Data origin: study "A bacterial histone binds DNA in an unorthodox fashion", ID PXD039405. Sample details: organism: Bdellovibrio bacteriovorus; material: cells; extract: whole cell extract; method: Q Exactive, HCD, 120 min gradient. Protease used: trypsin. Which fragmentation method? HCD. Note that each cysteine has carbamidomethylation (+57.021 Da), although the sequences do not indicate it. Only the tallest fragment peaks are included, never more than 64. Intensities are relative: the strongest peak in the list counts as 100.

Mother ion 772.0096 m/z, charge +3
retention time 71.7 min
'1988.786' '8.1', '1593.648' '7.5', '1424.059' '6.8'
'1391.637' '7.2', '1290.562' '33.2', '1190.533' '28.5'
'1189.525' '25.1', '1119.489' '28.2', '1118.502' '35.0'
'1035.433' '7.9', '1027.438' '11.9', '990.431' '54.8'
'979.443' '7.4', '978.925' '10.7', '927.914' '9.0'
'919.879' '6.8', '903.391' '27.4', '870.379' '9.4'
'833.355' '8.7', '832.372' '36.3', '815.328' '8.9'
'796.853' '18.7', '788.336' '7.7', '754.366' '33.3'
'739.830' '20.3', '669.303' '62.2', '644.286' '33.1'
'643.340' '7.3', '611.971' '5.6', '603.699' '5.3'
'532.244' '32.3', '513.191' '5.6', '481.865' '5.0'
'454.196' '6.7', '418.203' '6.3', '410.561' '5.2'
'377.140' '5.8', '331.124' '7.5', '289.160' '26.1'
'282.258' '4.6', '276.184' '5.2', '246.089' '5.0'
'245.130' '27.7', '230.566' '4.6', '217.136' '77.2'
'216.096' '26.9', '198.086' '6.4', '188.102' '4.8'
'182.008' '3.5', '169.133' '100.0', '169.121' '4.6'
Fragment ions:
m/z 289.160: y2 +NR
m/z 418.203: y3 +E
m/z 532.244: y4 +N
m/z 669.303: y5 +H
m/z 832.372: y6 +Y
m/z 903.391: y7 +A
m/z 990.431: y8 +S
m/z 1118.502: y9 +Q
m/z 1189.525: y10 +A
m/z 1290.562: y11 +T
m/z 1391.637: y12 +T
m/z 739.830: y13^2+ +S
m/z 796.853: y14^2+ +N
m/z 870.379: y15^2+ +F
m/z 927.914: y16^2+ +D
m/z 1035.433: y18^2+ +NT
m/z 245.130: b2 +LM
m/z 815.328: y6-17
m/z 788.336: y14-17^2+
m/z 217.136: a2
m/z 188.102: int(NT-28)
m/z 198.086: int(NT-18)
m/z 216.096: int(NT)
m/z 246.089: int(MN)
m/z 331.124: int(NTD)
m/z 1190.533: y10 isotope
Match: LMNTDFNSTTAQSAYHNENR
Match confidence: secure, 99%
Lower-ranked matches: none
Modified residues: none
Molecular formula: C95H144N30O36S
Calculated monoisotopic mass: 2313.0080 Da
Error: -0.5 ppm
Backbone bonds with an ion: 16 of 19
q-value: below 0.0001
Protein match: Uncharacterized protein (B9G79_17225, A0A1Z3NDP5)
Residues: 69-88